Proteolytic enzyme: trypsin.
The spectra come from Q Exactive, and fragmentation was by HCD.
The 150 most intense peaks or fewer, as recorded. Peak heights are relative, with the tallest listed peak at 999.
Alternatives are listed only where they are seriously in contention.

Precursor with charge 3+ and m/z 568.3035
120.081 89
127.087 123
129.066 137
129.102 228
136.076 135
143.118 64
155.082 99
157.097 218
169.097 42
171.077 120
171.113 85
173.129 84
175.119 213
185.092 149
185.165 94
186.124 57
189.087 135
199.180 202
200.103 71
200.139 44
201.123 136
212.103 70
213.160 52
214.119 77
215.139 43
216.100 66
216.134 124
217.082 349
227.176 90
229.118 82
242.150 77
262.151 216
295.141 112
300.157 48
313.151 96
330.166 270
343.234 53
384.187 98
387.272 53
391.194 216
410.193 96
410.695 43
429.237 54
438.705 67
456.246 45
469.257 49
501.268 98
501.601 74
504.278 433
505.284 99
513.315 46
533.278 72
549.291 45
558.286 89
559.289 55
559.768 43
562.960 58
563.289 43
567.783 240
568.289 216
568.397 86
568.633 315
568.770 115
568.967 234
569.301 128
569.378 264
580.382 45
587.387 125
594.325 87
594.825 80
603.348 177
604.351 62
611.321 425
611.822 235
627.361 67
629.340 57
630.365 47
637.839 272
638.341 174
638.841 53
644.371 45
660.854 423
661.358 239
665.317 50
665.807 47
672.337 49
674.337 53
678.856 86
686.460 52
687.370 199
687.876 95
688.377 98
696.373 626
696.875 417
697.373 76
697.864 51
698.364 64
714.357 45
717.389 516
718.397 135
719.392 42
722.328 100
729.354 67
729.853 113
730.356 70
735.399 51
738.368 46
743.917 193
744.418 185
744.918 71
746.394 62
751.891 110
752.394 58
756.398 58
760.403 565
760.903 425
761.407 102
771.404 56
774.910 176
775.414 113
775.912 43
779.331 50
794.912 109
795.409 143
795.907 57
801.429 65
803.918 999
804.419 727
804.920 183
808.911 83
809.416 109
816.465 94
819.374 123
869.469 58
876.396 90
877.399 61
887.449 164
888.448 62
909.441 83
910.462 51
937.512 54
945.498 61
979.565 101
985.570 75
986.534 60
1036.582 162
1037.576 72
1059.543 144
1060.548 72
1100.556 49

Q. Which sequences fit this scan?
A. TDLVSKNEVNVLESR
Reliability: near certain, 99%

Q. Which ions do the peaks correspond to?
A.
175.119  y1
189.087  a2
217.082  b2
262.151  y2
330.166  b3
391.194  y3
429.237  b4
456.246  internal NVLE
504.278  y4
505.284  y4 13C
594.325  y10^2
594.825  y10^2 13C
603.348  y5
604.351  y5 13C
637.839  y11^2
638.341  y11^2 13C
638.841  y11^2 13C2
678.856  y12-17^2
687.370  y12^2
687.876  y12^2 13C
688.377  y12^2 13C2
717.389  y6
718.397  y6 13C
735.399  y13-17^2
743.917  y13^2
744.418  y13^2 13C
744.918  y13^2 13C2
801.429  y14^2
816.465  y7
887.449  b8
888.448  b8 13C
945.498  y8
1059.543  y9
1060.548  y9 13C
1100.556  b10

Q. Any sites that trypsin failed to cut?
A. missed=1; after K6.

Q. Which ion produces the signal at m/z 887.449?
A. The peak at m/z 887.449 is the ion b8, which here means the first 8 residues (TDLVSKNE), charge 1+.

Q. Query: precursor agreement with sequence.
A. The calculated m/z is 568.3039, so the error is -0.6 ppm.